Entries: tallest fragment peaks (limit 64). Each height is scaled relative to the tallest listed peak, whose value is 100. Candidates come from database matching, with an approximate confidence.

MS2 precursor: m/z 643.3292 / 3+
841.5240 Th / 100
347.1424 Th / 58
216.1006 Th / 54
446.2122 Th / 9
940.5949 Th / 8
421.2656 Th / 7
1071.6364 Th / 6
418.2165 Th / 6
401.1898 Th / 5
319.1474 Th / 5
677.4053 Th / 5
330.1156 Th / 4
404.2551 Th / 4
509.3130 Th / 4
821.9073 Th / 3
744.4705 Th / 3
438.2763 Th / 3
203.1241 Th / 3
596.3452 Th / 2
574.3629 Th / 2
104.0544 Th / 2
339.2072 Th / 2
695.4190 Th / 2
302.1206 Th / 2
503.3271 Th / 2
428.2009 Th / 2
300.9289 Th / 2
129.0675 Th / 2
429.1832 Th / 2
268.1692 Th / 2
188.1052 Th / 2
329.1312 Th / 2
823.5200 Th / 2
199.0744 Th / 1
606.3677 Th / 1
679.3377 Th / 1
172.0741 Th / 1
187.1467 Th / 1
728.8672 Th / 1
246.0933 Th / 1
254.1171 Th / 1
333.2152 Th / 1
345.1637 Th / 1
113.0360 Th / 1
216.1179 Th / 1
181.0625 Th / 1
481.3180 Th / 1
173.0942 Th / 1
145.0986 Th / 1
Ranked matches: no peptide assigned

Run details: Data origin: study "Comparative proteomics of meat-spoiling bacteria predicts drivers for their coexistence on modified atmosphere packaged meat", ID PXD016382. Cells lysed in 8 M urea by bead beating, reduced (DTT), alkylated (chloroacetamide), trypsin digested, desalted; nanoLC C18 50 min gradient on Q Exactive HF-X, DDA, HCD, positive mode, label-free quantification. Recorded for this sample: material: bacterial cells; medium: meat simulation medium; time: exponential growth phase. Digestion was done with trypsin. Fragmentation was carried out by HCD, with Q Exactive HF-X as the instrument.